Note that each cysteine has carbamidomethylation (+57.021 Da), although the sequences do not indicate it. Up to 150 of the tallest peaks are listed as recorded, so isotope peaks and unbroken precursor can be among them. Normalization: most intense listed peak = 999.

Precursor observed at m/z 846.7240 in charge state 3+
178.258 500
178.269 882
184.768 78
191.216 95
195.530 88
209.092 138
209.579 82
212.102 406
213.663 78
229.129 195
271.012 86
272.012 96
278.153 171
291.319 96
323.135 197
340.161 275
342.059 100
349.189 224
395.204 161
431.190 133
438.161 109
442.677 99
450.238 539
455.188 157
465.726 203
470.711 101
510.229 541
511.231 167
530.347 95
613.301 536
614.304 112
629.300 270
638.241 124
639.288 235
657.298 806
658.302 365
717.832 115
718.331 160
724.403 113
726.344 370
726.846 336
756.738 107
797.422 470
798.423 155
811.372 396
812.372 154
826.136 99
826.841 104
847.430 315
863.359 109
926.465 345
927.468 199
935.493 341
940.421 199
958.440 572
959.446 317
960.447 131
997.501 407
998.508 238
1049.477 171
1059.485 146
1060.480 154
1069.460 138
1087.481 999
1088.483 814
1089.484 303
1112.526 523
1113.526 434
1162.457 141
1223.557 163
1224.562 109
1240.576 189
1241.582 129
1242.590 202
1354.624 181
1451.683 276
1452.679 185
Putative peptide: GSIHDFPGFEPNQDAEALYTAMK
How sure: confident, 99%
PTMs: none; Formula: C113H164N28O37S; Theoretical neutral mass: 2537.1533 Da; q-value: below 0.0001; Source protein: Annexin (ANXA6, A0A2I3LXD9)
Peak assignments: 212.102 -> int(PN); 278.153 -> y2; 340.161 -> int(PNQ); 349.189 -> y3; 395.204 -> b4; 431.190 -> int(PGFE); 450.238 -> y4; 455.188 -> int(PNQD); 510.229 -> b5; 511.231 -> b5 isotope; 613.301 -> y5; 614.304 -> y5 isotope; 629.300 -> a6; 639.288 -> b6-H2O; 657.298 -> b6; 658.302 -> b6 isotope; 717.832 -> y13-NH3 2+; 718.331 -> y13-NH3 2+ isotope; 726.344 -> y13 2+; 726.846 -> y13 2+ isotope; 797.422 -> y7; 798.423 -> y7 isotope; 811.372 -> b8; 812.372 -> b8 isotope; 926.465 -> y8; 927.468 -> y8 isotope; 940.421 -> b9-H2O; 958.440 -> b9; 959.446 -> b9 isotope; 960.447 -> b9 2nd isotope; 997.501 -> y9; 998.508 -> y9 isotope; 1059.485 -> a10; 1060.480 -> a10 isotope; 1087.481 -> b10; 1088.483 -> b10 isotope; 1089.484 -> b10 2nd isotope; 1112.526 -> y10; 1113.526 -> y10 isotope; 1223.557 -> y11-NH3; 1224.562 -> y11-NH3 isotope; 1240.576 -> y11; 1241.582 -> y11 isotope; 1354.624 -> y12; 1451.683 -> y13; 1452.679 -> y13 isotope

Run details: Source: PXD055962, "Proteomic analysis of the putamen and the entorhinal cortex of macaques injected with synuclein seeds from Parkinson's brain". Recorded for this sample: organism: Papio (baboon). Digestion: trypsin. Which instrument and fragmentation? Orbitrap Fusion Lumos and HCD.